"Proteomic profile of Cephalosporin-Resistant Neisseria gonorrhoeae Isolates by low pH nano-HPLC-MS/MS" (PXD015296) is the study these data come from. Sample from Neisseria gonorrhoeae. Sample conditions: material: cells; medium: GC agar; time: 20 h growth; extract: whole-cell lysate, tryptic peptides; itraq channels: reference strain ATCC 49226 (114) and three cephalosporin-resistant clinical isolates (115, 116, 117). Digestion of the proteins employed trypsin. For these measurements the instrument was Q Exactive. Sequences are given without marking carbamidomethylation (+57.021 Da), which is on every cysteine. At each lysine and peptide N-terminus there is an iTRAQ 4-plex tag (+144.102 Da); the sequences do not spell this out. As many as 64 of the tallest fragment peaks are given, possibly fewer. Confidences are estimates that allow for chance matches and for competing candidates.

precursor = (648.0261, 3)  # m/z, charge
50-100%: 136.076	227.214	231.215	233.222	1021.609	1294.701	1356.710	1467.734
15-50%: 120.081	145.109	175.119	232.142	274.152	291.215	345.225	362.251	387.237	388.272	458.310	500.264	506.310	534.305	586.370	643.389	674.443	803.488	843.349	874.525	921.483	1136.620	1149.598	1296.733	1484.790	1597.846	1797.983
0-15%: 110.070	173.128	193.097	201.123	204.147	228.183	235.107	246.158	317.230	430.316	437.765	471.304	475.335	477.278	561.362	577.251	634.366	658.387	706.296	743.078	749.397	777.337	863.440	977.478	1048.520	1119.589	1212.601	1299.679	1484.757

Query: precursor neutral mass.
The expression (m/z − 1.00728) × 3 evaluates to 1941.056 Da.

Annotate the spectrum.
175.119 y1 +R | 561.362 y3 +NK | 674.443 y4 +L | 803.488 y5 +E | 874.525 y6 +A | 437.765 y6(2+) | 1136.620 y8 +DF | 1299.679 y9 +Y | 1356.710 y10 +G | 1484.757 y11 +Q | 1597.846 y12 +L | 232.142 b1 +S | 345.225 b2 +L | 458.310 b3 +L | 586.370 b4 +Q | 643.389 b5 +G | 921.483 b7 +YD | 1119.589 y8-NH3 | 1467.734 y11-NH3 | 204.147 a1 | 317.230 a2 | 430.316 a3 | 120.081 imm. F | 136.076 imm. Y | 145.109 cleaved tag

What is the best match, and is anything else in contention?
1) SLLQGYDFAELNKR (99%)

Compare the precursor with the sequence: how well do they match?
The expected m/z is 648.0261, making the error +0.1 ppm.

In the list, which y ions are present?
y1, y3, y4, y5, y6, y8, y9, y10, y11 and y12.

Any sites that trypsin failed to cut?
1; cleavage was missed after K13.